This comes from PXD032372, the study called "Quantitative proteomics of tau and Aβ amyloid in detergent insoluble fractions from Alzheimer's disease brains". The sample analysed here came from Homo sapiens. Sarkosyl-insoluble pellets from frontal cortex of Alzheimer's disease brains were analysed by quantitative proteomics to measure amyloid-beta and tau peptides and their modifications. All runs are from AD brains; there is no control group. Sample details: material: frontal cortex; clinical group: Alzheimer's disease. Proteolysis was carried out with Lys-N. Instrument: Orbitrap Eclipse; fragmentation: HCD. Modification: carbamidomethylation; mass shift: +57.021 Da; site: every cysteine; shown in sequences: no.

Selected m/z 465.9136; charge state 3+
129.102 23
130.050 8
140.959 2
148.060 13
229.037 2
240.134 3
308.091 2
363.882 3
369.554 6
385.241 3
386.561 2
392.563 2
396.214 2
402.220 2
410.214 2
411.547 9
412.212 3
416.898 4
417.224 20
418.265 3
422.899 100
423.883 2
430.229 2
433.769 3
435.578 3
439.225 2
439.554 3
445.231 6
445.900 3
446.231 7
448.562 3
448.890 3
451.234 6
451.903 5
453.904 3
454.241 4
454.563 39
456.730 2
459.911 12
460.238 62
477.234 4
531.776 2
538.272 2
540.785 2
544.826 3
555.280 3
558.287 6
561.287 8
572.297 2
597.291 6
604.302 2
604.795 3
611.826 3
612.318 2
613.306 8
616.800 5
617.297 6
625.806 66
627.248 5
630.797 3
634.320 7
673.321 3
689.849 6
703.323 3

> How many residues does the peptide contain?
11 residues long.

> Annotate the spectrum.
y1 +E (148.060) | y2 +C (308.091) | y4 +YR (627.248) | y7(2+) +LGR (477.234) | y8(2+) +R (555.280) | y10(2+) +GT (634.320) | b7(2+) (385.241) | b9(2+) +YR (544.826) | y1-H2O (130.050) | y9-NH3(2+) (597.291) | y10-NH3(2+) (625.806) | parent-H2O(3+) (459.911) | parent-NH3(3+) (460.238)

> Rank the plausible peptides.
KGTRLGRYRCE
Assignment confidence: high

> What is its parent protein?
Proteasome subunit beta type-7 (PSMB7, Q99436), residues 238 to 248.

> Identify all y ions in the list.
y1, y2, y4, y7, y8 and y10.